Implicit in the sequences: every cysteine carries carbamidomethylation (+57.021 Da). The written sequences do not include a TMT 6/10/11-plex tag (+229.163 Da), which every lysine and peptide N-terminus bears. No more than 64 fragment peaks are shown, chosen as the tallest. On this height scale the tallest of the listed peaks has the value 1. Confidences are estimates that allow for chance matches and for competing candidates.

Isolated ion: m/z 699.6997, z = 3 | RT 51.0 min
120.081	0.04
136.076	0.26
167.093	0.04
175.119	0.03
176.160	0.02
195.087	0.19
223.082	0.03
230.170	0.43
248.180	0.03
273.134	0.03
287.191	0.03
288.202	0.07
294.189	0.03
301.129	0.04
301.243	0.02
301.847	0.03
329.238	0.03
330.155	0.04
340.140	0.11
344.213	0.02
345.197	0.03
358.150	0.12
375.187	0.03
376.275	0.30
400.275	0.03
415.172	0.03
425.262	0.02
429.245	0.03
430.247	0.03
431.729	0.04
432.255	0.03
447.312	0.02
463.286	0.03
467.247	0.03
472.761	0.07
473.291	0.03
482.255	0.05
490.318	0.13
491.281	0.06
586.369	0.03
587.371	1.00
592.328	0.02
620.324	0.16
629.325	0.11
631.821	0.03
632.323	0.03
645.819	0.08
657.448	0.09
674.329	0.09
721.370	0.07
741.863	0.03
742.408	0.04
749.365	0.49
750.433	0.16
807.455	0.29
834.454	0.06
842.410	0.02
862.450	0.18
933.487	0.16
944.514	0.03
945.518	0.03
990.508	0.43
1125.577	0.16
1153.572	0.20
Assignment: GGFEEIAGYHGYPNK
Probability correct: 99%
Mods: only the fixed ones
Molecular formula: C91[13C]8H143N21[15N]2O27
Theoretical neutral mass: 2096.0733 Da
Precursor error: +1.9 ppm
Explained intensity: 83%
Bond coverage: 14 of 14
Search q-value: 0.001
Order not fixed by the main ion series: none
Ions assigned:
- 376.28: y(1)
- 490.32: y(2)
- 587.37: y(3)
- 294.19: y(3) 2+
- 750.43: y(4)
- 807.46: y(5)
- 944.51: y(6)
- 472.76: y(6) 2+
- 287.19: b(1)
- 344.21: b(2)
- 491.28: b(3)
- 620.32: b(4)
- 749.37: b(5)
- 862.45: b(6)
- 933.49: b(7)
- 990.51: b(8)
- 1153.57: b(9)
- 645.82: b(10) 2+
- 674.33: b(11) 2+
- 473.29: y(2)-NH3
- 463.29: a(3)
- 592.33: a(4)
- 721.37: a(5)
- 834.45: a(6)
- 1125.58: a(9)
- 167.09: internal HG-CO
- 195.09: internal HG
- 273.13: internal YH-CO
- 301.13: internal YH
- 358.15: internal GYH
- 415.17: internal GYHG
- 120.08: F immonium
- 136.08: Y immonium
- 230.17: intact tag
- 945.52: y(6) M+1

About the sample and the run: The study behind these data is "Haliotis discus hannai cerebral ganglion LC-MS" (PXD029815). Source species: Haliotis discus hannai. Recorded for this sample: run type: fraction series; material: cerebral ganglion; time of day: 00:00 (group D) and 12:00 (group L) mixed in TMT set. Peptides were generated by digestion with trypsin. Instrument: LTQ FT (fragmentation by HCD).